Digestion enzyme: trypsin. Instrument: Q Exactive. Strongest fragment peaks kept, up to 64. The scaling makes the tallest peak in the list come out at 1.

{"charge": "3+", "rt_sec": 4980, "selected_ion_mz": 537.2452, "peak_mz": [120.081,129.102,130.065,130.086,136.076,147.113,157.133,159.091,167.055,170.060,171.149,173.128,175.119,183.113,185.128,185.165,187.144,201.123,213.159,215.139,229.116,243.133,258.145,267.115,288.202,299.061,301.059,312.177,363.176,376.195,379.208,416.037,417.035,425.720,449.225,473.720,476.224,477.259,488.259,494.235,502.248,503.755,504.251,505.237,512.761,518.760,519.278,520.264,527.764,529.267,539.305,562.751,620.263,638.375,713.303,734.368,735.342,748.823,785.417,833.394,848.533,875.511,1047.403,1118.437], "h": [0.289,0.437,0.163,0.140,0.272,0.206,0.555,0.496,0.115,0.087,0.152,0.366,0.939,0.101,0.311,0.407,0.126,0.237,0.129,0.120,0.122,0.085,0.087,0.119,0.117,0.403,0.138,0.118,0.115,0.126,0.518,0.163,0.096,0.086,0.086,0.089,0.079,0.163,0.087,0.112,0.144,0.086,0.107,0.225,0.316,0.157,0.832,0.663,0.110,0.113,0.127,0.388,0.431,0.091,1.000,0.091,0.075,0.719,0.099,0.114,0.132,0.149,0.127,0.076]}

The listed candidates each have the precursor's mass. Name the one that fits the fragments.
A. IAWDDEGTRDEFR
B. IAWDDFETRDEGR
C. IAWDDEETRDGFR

C
Matching the b and y ions to the spectrum gives 7 for A, 7 for B and 10 for C.

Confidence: 99%
Peaks accounted for: y(1) (175.119) | y(3) (379.208) | y(4) (494.235) | y(6)²⁺ (376.195) | y(8)²⁺ (505.237) | y(9)²⁺ (562.751) | y(10)²⁺ (620.263) | y(11)²⁺ (713.303) | y(12)²⁺ (748.823) | b(2) (185.128) | y(4)-H2O (476.224) | a(2) (157.133) | F immonium (120.081) | W immonium (159.091)